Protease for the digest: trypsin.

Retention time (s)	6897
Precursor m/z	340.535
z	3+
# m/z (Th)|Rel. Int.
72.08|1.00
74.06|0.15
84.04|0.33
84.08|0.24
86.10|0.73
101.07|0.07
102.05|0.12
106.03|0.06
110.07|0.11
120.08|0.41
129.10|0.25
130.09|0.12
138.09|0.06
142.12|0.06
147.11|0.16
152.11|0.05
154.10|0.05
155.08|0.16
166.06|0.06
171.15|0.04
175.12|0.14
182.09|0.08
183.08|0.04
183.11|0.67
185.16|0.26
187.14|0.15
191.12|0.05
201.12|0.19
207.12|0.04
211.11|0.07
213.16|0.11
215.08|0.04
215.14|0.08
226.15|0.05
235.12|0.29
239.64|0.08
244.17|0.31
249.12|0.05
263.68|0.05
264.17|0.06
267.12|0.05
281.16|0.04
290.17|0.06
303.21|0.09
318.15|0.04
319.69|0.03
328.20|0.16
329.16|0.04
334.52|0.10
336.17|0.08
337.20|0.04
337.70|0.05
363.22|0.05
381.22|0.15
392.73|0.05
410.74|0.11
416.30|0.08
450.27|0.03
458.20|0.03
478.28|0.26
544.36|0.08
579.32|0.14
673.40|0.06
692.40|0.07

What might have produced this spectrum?
EVVLTPHPK (confidence 99%)

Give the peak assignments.
| m/z | ion |
|---|---|
| 147.11 | y1 |
| 74.06 | y1++ |
| 244.17 | y2 |
| 381.22 | y3 |
| 191.12 | y3++ |
| 478.28 | y4 |
| 239.64 | y4++ |
| 579.32 | y5 |
| 290.17 | y5++ |
| 692.40 | y6 |
| 129.10 | y1-H2O |
| 130.09 | y1-NH3 |
| 226.15 | y2-H2O |
| 363.22 | y3-H2O |
| 281.16 | y5-H2O++ |
| 337.70 | y6-H2O++ |
| 211.11 | b2-H2O |
| 102.05 | a1 |
| 201.12 | a2 |
| 185.16 | VL-CO internal |
| 187.14 | LT-CO internal |
| 207.12 | PH-CO internal |
| 213.16 | VL internal |
| 215.14 | LT internal |
| 235.12 | PH internal |
| 318.15 | TPH-H2O internal |
| 336.17 | TPH internal |
| 72.08 | immonium V |
| 84.04 | immonium E-H2O |
| 84.08 | immonium K-NH3 |
| 86.10 | immonium L/I |
| 110.07 | immonium H |

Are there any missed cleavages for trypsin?
No missed cleavages.

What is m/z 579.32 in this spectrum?
The peak at m/z 579.32 is assigned to y5, which represents the last 5 residues (TPHPK), charge 1+.

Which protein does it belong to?
NAD(P)H-hydrate epimerase (nnrE, A0AAE7DVY4, Helicobacter pylori), residues 334 to 342.